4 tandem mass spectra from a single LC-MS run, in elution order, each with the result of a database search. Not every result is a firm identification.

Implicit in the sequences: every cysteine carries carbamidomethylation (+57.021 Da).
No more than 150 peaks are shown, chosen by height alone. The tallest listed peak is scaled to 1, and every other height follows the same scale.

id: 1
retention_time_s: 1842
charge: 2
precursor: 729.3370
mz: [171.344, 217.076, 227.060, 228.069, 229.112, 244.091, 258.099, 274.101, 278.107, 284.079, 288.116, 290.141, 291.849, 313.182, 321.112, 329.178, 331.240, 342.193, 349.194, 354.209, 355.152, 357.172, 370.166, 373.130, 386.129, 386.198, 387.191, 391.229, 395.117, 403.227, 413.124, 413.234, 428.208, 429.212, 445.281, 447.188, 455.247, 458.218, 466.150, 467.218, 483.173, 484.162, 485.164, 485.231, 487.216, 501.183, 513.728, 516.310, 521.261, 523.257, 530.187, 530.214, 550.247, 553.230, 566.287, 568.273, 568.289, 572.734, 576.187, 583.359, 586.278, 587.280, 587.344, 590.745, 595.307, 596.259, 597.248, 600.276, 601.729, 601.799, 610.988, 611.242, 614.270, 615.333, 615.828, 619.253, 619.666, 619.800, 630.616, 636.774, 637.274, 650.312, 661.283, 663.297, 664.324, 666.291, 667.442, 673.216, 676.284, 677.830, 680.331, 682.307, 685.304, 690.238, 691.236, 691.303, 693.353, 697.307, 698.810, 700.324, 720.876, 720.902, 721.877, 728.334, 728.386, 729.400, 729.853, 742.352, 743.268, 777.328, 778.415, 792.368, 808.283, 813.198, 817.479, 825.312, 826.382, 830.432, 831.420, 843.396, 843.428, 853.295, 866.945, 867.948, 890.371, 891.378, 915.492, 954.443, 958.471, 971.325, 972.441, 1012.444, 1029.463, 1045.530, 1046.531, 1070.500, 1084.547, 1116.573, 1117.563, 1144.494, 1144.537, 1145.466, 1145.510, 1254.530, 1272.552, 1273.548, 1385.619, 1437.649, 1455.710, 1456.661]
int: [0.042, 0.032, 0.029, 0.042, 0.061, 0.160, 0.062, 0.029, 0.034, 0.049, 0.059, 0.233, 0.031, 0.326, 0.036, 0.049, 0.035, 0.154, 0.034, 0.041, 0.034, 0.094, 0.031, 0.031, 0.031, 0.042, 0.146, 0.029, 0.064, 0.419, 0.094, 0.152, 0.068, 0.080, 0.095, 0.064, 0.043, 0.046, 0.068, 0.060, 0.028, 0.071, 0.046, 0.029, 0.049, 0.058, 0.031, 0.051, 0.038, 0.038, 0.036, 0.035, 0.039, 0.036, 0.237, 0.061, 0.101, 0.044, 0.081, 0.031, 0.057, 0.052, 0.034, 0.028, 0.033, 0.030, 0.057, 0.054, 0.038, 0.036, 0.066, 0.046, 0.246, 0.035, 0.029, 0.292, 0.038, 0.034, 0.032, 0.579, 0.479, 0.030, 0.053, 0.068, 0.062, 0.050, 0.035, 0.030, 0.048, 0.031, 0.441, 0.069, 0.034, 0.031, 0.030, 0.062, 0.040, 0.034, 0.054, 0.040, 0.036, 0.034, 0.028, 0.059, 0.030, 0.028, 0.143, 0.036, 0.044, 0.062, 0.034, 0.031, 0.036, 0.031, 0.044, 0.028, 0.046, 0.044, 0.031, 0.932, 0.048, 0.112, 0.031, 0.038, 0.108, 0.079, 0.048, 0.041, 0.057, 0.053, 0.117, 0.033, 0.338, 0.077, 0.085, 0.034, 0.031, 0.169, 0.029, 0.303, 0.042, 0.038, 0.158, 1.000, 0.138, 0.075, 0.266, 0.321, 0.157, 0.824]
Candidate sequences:
  ALQDGEYNYIDR selected as M+1, probability 99%
Elemental formula: C63H93N17O23
Precursor neutral mass: 1456.659 Da (M+1 peak)
Order not shown by the fragments: D11-R12
Marked peaks: 1254.530 y10-H2O | 843.396 y6 | 1456.661 prec | 636.774 y10(2+) | 637.274 y10(2+) isotope | 680.331 y5 | 403.227 y3 | 1029.463 y8 | 313.182 b3 | 1144.494 y9 | 1385.619 y11 | 614.270 b6 | 566.287 y4 | 290.141 y2 | 244.091 internal QD | 1272.552 y10 | 972.441 y7 | 357.172 internal LQD | 1273.548 y10 isotope | 428.208 b4 | 663.297 y5-NH3 | 777.328 b7 | 467.218 b5-H2O | 586.278 a6 | 597.248 b6-NH3 | 587.280 a6 isotope | 826.382 y6-NH3 | 572.734 y9(2+) | 386.198 y3-NH3 | 954.443 y7-H2O | 1012.444 y8-NH3 | 596.259 b6-H2O | 485.231 b5

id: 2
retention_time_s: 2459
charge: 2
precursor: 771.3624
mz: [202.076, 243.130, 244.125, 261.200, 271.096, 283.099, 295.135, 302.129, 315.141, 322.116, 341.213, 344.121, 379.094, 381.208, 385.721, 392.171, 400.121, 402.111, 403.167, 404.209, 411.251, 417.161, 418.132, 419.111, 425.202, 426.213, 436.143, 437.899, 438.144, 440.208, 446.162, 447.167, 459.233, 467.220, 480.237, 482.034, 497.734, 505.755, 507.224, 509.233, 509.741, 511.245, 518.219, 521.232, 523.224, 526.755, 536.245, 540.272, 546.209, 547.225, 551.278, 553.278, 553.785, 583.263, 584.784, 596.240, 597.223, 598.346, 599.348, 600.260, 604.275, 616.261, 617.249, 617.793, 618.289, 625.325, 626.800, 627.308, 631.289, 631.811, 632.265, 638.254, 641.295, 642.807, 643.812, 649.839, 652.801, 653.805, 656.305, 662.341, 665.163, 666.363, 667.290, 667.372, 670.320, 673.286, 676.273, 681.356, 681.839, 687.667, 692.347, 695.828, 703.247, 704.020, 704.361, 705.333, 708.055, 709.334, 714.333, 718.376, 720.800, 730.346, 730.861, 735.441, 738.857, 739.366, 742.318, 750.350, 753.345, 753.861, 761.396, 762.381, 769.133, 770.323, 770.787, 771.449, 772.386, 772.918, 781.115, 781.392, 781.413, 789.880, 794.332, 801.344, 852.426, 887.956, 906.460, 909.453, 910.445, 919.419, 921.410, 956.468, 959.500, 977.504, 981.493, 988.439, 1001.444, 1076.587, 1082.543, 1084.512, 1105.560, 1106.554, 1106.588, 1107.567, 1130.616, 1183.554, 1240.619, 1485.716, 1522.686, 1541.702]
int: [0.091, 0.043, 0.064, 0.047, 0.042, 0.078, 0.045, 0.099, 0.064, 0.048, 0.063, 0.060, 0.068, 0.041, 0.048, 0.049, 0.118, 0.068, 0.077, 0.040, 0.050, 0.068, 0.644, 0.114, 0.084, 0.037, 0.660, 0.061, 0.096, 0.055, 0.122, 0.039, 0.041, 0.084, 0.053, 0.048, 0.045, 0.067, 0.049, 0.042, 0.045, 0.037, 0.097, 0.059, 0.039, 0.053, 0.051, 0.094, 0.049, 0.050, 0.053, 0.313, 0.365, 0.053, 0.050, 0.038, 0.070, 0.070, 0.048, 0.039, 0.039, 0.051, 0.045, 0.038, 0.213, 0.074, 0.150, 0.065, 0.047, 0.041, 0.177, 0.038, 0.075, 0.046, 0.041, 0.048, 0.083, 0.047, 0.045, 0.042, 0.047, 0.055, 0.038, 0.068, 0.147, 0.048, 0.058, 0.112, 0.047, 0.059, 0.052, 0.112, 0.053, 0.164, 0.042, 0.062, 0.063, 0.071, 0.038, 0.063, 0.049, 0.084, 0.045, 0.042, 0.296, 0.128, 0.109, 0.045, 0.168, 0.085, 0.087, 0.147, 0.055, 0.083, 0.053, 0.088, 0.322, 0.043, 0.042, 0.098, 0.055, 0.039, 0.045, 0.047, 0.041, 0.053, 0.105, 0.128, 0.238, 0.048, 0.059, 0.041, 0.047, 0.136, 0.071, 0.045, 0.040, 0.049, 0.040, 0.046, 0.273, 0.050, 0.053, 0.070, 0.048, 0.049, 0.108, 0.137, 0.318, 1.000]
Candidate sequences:
  NSSM[Oxidation]PVQDIQMFK selected as M+1, probability 99%
Elemental formula: C65H105N17O22S2
Precursor neutral mass: 1540.710 Da (M+1 peak)
Order not shown by the fragments: N1-S2, P5-V6, Q10-K13
Marked peaks: 436.143 b4 | 418.132 b4-H2O | 553.278 y4 | 738.857 prec-CH4SO(2+) | 1105.560 y9 | 618.289 y10-NH3(2+) | 632.265 b6 | 626.800 y10(2+) | 670.320 y11(2+) | 909.453 y7 | 681.356 internal PVQDIQ | 742.318 b7-H2O | 781.392 y6 | 667.372 y5 isotope | 705.333 y12-NH3(2+) | 666.363 y5 | 536.245 y4-NH3 | 1106.554 y9 isotope | 988.439 b9 | 604.275 a6 | 617.793 y10-H2O(2+)

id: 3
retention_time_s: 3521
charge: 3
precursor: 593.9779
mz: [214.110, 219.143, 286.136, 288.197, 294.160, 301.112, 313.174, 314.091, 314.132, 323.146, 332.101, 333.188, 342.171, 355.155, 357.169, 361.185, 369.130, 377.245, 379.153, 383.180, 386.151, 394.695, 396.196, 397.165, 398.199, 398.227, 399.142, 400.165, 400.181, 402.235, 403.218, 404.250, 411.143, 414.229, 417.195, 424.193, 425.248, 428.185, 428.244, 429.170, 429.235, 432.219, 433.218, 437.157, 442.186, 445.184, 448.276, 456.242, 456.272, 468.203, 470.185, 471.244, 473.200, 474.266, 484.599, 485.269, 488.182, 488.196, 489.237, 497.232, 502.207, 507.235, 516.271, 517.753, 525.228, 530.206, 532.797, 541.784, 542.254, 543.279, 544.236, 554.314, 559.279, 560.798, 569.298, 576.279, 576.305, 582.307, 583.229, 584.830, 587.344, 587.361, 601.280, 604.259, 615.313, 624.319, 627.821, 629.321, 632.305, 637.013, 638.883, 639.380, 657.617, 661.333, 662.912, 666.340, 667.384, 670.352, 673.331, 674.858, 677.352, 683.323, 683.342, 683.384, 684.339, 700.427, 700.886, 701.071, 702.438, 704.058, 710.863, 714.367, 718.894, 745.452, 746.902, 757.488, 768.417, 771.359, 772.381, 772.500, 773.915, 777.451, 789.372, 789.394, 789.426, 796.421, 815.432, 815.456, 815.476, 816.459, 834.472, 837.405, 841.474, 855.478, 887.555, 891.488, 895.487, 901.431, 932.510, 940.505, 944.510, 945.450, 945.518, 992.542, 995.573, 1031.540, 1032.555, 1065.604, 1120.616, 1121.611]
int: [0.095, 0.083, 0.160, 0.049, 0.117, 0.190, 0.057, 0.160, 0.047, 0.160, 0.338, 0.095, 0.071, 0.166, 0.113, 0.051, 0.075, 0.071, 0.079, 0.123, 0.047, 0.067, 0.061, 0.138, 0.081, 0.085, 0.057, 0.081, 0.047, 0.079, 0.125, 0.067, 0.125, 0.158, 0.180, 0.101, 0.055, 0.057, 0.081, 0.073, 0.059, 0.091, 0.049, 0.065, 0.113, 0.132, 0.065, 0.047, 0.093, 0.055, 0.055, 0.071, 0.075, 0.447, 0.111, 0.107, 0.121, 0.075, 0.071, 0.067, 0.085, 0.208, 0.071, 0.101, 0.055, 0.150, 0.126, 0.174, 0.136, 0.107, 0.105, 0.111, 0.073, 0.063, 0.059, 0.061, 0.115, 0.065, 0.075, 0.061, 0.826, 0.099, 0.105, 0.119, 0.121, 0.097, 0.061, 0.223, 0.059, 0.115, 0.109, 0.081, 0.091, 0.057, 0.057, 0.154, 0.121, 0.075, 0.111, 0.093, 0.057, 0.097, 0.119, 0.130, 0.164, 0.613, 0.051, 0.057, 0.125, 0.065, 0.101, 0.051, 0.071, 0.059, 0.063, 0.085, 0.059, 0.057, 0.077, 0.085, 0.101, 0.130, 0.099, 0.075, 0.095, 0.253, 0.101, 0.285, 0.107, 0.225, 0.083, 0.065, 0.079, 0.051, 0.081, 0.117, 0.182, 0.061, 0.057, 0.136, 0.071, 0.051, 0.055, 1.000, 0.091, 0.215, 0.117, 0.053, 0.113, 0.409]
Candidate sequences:
  FVNADLGAPVIEELHR, probability 80%
  anything else, probability 20%
Precursor neutral mass: 1778.912 Da
Marked peaks: 992.542 y8 | 796.421 y6 | 895.487 y7 | 666.340 y12-NH3(2+) | 683.342 y5 | 1120.616 y10 | 333.188 a3 | 674.858 y12(2+) | 432.219 b4 | 219.143 a2 | 342.171 y5(2+) | 560.798 y10(2+) | 771.359 b8-NH3 | 361.185 b3 | 433.218 b4 isotope

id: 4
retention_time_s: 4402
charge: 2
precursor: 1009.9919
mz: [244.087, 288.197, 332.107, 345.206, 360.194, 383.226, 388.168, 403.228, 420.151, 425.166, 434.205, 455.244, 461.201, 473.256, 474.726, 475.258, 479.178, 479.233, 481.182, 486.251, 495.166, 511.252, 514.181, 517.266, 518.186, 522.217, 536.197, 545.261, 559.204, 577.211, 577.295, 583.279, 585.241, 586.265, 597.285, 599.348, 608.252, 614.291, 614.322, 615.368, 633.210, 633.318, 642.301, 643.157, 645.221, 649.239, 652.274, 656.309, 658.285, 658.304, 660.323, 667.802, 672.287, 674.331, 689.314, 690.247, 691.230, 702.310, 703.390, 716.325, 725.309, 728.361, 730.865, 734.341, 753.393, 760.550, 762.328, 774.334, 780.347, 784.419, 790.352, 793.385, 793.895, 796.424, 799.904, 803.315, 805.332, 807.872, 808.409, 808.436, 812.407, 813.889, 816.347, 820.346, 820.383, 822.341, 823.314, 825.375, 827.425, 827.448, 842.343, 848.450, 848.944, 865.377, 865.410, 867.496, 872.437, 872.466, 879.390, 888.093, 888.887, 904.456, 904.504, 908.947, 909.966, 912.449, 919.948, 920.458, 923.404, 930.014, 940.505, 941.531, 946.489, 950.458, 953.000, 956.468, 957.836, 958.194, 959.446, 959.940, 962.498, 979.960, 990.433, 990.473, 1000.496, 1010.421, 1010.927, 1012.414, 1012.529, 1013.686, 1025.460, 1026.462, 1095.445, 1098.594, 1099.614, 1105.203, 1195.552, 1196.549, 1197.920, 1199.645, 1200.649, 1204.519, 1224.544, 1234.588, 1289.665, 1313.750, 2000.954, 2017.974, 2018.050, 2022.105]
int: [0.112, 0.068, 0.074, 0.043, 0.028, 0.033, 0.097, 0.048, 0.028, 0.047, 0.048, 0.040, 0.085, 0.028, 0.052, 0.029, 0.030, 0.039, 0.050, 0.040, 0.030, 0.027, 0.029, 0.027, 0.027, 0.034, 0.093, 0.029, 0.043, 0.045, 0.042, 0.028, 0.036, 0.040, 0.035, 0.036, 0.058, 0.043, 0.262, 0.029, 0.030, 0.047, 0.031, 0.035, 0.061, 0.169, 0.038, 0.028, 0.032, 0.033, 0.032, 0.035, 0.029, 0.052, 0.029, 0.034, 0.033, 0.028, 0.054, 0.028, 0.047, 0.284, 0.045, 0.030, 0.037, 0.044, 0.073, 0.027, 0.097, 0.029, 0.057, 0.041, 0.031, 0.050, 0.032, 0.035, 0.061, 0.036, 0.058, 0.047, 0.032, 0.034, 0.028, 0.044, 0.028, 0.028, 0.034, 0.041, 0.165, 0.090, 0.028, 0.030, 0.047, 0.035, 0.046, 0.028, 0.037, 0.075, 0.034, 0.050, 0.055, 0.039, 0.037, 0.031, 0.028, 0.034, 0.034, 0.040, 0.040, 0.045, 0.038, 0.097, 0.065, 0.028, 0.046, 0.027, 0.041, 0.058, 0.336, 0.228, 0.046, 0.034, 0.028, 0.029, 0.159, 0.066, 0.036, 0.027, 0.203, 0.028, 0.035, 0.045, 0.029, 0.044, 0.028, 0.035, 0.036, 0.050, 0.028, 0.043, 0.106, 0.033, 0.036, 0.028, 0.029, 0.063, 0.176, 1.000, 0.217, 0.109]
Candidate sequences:
  AMAMMNGLTSAIVNPNDLR, probability 90%
Elemental formula: C83H143N25O27S3
Precursor neutral mass: 2017.969 Da
Order not shown by the fragments: A1-M2, A3-M5, N6-L8, S10-A11, L18-R19
Marked peaks: 728.361 y6 | 614.322 y5 | 536.197 b5 | 827.448 y7 | 288.197 y2 | 403.228 y3 | 820.346 b8 | 1098.594 y10 | 1199.645 y11 | 940.505 y8 | 597.285 y5-NH3 | 803.315 b8-NH3 | 690.247 b7-NH3 | 908.947 y17(2+) | 633.210 b6-NH3 | 990.433 b10-H2O | 517.266 y4 | 518.186 b5-H2O

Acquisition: Proteins were proteolysed with trypsin.